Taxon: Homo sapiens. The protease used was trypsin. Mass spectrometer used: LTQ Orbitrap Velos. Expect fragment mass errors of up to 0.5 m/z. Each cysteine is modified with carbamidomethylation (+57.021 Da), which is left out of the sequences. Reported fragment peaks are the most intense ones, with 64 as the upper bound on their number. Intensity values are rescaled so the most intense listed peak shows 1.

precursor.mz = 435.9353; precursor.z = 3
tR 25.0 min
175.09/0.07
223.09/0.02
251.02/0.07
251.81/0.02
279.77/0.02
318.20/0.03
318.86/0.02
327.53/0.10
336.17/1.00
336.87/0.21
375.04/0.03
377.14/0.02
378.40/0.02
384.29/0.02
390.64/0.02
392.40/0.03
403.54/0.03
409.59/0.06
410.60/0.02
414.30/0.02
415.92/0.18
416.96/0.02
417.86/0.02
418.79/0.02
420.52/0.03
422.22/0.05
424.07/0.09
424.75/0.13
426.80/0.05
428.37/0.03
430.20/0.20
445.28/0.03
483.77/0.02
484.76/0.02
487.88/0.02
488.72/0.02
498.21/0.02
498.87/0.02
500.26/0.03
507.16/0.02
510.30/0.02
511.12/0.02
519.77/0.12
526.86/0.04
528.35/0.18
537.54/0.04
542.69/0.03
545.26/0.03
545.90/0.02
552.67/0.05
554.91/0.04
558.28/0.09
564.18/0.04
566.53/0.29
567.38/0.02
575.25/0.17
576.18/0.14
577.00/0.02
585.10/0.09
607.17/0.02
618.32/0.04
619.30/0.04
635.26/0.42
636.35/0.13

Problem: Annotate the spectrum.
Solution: y1+ +R 175.09; y3+ +NR 445.28; y4+ +I 558.28; y8++ 528.35; y9++ +L 585.10; b2+ +HL 251.02; b5+ +IRD 635.26; b9++ 566.53; a3+ or y5++ 336.17; p-H2O+++ 430.20; b5+ isotope 636.35

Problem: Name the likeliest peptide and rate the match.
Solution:
1. HLIRDIINRR - very high